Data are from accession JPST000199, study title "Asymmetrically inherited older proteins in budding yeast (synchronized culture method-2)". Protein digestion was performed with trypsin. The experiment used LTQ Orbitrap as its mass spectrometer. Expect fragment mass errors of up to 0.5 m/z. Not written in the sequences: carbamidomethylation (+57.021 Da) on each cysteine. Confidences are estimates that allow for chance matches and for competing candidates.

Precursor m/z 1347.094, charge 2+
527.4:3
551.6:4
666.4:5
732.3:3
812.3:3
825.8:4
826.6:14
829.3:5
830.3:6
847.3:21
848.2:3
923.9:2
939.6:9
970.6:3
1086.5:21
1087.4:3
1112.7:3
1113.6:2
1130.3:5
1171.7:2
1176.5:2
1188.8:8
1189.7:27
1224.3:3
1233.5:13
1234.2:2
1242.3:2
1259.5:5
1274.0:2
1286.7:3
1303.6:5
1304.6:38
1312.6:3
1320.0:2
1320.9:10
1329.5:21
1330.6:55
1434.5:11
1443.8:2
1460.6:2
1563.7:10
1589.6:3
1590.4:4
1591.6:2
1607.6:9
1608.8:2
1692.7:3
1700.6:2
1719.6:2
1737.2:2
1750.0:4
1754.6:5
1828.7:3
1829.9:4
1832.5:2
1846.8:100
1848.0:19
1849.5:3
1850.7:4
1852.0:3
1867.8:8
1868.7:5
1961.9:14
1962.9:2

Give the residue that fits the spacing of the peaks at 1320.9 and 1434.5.
Delta = 113.6; match: asparagine (N) (residue mass 114.0).

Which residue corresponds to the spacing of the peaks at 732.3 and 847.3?
With a residue mass of 115.0, aspartate (D) matches the gap of 115.0.

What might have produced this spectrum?
INNETCDPGEENSFFICDLGEVK[Label:13C(6)] 99%

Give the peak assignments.
- y6, 666.4
- b6, 732.3
- y7, 826.6
- b7-H2O, 829.3
- b7-NH3, 830.3
- b7, 847.3
- b7 M+1, 848.2
- y16++, 923.9
- y8, 939.6
- y9, 1086.5
- y9 M+1, 1087.4
- b10, 1130.3
- y20++, 1176.5
- y10, 1233.5
- b11-NH3, 1242.3
- b11, 1259.5
- y11-NH3, 1303.6
- y11, 1320.9
- y12, 1434.5
- b13, 1460.6
- y13, 1563.7
- b14-H2O, 1589.6
- b14, 1607.6
- b14 M+1, 1608.8
- y14, 1692.7
- y15, 1750.0
- b15, 1754.6
- y16-H2O, 1828.7
- y16, 1846.8
- y16 M+1, 1848.0
- b16-NH3, 1850.7
- b16, 1867.8
- b16 M+1, 1868.7
- y17, 1961.9
- y17 M+1, 1962.9

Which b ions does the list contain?
b6, b7, b10, b11, b13, b14, b15 and b16.

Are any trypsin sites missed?
No, none.

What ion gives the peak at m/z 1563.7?
Identity of m/z 1563.7: y13 - the last 13 residues (ENSFFICDLGEVK), charge 1+.

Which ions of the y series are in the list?
y6, y7, y8, y9, y10, y11, y12, y13, y14, y15, y16, y17 and y20.